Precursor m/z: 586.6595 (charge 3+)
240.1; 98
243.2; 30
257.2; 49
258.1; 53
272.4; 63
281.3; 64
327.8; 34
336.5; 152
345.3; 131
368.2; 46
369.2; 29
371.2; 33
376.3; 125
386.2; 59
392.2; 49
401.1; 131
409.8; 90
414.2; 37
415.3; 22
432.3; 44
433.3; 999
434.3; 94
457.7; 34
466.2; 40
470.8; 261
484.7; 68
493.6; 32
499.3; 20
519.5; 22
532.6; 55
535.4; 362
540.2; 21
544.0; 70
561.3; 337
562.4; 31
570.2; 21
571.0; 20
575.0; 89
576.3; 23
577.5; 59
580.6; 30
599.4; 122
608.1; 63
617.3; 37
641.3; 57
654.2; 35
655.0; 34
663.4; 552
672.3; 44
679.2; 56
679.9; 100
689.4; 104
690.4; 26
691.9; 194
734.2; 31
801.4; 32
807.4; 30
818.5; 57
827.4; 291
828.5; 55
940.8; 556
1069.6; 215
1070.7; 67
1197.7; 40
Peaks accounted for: 433.3 y2; 663.4 b8^2; 535.4 b6^2; 561.3 y3; 827.4 b4; 470.8 b5^2; 1069.6 b6; 691.9 b9^2; 345.3 y4^2; 376.3 y1; 599.4 b7^2; 689.4 y4; 434.3 y2 isotope; 409.8 y5^2; 1070.7 b6 isotope; 281.3 y3^2; 818.5 y5; 641.3 b3; 828.5 b4 isotope; 1197.7 b7; 466.2 y6^2; 801.4 y5-NH3; 562.4 y3 isotope; 690.4 y4 isotope; 540.2 b2
Possible peptides:
  [TMT6plex]-YFTWIEQQGK[TMT6plex] - near certain
Mods: a TMT 6/10/11-plex tag on the N-terminus and a TMT 6/10/11-plex tag on K10
Calculated monoisotopic mass: 1756.9554 Da
Matched intensity: 64%
Bonds covered: 8 of 9
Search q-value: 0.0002
Protein: Trehalase (PAPYR_6111, A0ABQ8UFV5)
Organism: Paratrimastix pyriformis
Precursor neutral mass: 1756.957 Da
Residues whose order the peaks leave open: Y1-F2

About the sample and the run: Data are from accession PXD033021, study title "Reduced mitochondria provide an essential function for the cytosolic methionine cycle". Species: Paratrimastix pyriformis. The sample: material: cells; tmt channels: differential centrifugation subcellular fractions (LOPIT). The peptides result from digestion with trypsin. The instrument was Orbitrap Fusion, and the fragmentation method was CID. Fragment m/z values are accurate only to about 0.5.